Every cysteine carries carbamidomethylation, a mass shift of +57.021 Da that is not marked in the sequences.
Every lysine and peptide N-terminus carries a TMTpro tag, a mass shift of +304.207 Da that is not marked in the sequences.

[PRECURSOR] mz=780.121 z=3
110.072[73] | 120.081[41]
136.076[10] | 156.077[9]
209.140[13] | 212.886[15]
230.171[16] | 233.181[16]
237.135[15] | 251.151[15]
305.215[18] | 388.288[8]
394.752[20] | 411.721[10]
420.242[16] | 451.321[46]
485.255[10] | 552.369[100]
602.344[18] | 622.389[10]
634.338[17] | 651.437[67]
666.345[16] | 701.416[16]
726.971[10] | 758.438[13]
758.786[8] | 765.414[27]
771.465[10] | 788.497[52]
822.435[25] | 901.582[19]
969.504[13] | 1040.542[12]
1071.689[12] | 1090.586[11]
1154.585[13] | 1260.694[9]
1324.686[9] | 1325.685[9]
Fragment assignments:
- y1, 451.32
- y2, 552.37
- y3, 651.44
- y4, 788.50
- y4²⁺, 394.75
- y5, 901.58
- y7, 1071.69
- b1, 420.24
- b3, 666.35
- b4, 765.41
- b5, 822.44
- b6, 969.50
- b7, 1040.54
- b8, 1154.59
- b10, 1324.69
- y4-NH3, 771.47
- b3-CH4SO, 602.34
- b4-CH4SO, 701.42
- b5-CH4SO, 758.44
- b8-CH4SO, 1090.59
- b10-CH4SO, 1260.69
- p-CH4SO³⁺, 758.79
- int. HV-CO, 209.14
- int. HV, 237.14
- int. LH, 251.15
- Imm-H, 110.07
- Imm-F, 120.08
- tag ion, 305.22
- b10 iso1, 1325.69
Best hit: DM[Oxidation]VVGFANLGILHVTK (confidence 0.99)
Modifications: oxidation on M2 | Molecular formula: C94[13C]14H178N22[15N]4O28S | Monoisotopic mass: 2337.3376 Da | Share of listed intensity explained: 84% | Cleavages seen: 14 of 15 | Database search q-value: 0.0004 | Species: Homo sapiens | Observed mass: 2337.341 Da

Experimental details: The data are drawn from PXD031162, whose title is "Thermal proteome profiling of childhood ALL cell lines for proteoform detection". The sample was prepared from Homo sapiens. Experimental condition: material: cells; health: childhood B cell precursor acute lymphoblastic leukemia; extract: soluble protein after heat treatment; fraction: 55. Protease: trypsin. Precursors were fragmented using HCD; instrument: Q Exactive HF.